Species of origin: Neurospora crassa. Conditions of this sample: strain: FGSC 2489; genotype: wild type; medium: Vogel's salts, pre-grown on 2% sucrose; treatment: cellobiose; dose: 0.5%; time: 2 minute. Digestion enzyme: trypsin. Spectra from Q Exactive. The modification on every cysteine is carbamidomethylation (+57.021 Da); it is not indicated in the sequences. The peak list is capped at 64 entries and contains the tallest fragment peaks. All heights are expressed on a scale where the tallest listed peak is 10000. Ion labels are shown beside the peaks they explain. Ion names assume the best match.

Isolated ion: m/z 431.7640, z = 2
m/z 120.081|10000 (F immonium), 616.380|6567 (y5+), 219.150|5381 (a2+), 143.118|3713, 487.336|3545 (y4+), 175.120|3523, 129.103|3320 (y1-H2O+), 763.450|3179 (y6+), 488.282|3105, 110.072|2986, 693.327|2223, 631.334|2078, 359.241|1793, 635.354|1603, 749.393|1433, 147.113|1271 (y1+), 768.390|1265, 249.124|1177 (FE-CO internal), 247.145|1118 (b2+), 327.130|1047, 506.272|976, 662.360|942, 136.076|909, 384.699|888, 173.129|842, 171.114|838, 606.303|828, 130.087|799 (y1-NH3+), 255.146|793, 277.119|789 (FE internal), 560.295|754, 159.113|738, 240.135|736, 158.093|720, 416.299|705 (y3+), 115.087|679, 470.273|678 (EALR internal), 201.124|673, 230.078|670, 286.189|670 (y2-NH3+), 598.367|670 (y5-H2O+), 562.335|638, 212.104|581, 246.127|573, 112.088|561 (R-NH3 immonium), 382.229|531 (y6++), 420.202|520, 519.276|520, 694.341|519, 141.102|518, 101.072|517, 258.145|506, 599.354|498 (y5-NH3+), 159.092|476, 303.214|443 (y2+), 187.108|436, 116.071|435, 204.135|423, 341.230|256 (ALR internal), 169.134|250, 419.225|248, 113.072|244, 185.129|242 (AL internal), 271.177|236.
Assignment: VFEALRK
How sure: fairly high, 90%
Share of listed intensity explained: 49%
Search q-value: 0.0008
Protein: Phenylalanine--tRNA ligase alpha subunit (NCU05095, Q1K5N8)
Protein positions: 84-90
Taxon: Neurospora crassa
Precursor neutral mass: 861.513 Da